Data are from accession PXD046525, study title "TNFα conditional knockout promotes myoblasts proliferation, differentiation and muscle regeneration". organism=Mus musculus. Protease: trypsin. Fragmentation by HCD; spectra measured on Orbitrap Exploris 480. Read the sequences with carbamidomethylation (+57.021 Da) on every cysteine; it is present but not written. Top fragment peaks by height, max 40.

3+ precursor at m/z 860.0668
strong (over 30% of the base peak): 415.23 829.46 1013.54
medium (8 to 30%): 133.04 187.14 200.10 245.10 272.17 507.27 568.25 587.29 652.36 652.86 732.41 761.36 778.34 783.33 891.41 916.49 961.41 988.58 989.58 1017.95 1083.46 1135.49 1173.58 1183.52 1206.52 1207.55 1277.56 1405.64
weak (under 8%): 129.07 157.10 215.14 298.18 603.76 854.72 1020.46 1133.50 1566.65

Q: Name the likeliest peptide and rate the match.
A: GIFCHYLEDAAQCPSPPSYIPR - 99%

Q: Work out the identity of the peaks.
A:
| m/z | ion |
|---|---|
| 133.04 | imm(C(cam)) |
| 200.10 | internal-AQ |
| 272.17 | y2 |
| 415.23 | y7++ |
| 507.27 | y9++ |
| 568.25 | b9++ |
| 587.29 | y10++ |
| 603.76 | b10++ |
| 732.41 | y6 |
| 778.34 | b6 |
| 783.33 | b13++ |
| 829.46 | y7 |
| 891.41 | b7 |
| 916.49 | y8 |
| 1013.54 | y9 |
| 1020.46 | b8 |
| 1135.49 | b9 |
| 1173.58 | y10 |
| 1206.52 | b10 |
| 1277.56 | b11 |
| 1405.64 | b12 |